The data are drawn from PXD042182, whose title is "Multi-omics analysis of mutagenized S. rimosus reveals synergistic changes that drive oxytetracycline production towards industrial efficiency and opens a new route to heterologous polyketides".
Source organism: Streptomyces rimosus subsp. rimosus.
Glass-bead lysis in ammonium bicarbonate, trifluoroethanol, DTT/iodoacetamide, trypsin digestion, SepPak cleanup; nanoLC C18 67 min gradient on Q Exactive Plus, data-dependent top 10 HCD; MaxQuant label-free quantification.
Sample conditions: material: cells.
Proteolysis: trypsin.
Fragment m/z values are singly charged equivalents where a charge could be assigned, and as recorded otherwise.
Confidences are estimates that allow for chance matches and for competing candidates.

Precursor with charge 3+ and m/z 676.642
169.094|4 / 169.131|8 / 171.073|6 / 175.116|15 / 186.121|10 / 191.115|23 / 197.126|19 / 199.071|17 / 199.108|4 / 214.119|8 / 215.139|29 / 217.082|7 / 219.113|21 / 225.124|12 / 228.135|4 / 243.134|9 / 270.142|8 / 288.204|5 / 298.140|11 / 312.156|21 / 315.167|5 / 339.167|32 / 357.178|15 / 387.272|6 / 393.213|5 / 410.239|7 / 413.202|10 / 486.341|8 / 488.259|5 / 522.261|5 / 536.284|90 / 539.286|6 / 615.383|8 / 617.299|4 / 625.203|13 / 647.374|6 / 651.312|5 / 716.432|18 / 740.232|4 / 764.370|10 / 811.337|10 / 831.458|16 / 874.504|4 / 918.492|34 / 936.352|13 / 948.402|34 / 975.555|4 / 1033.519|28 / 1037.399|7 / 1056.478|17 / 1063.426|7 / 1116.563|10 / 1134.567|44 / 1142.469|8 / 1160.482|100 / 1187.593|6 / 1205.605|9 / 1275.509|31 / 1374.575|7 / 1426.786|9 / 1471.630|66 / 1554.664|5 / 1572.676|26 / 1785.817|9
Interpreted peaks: y9 1160.482, y4 536.284, y12 1471.630, y7 948.402, b3-18 339.167, y10 1275.509, a2 215.139, y13 1572.676, PVD internal 312.156, b3 357.178, PDHC[Carbamidomethyl]D internal 625.203, b2-18 225.124, y6 811.337, TPVD internal 413.202, b2 243.134, y9-18 1142.469, NV internal 214.119, y8 1063.426, y11 1374.575, b5-18 539.286, NVT internal 315.167, y13-18 1554.664, y5 651.312, TP internal 199.108, LN internal 228.135
Sequences that fit:
1. ELNVTPVDPDHC[Carbamidomethyl]DPYTR 0.99
Modifications: carbamidomethylation on C12 | Neutral mass: 2026.904 Da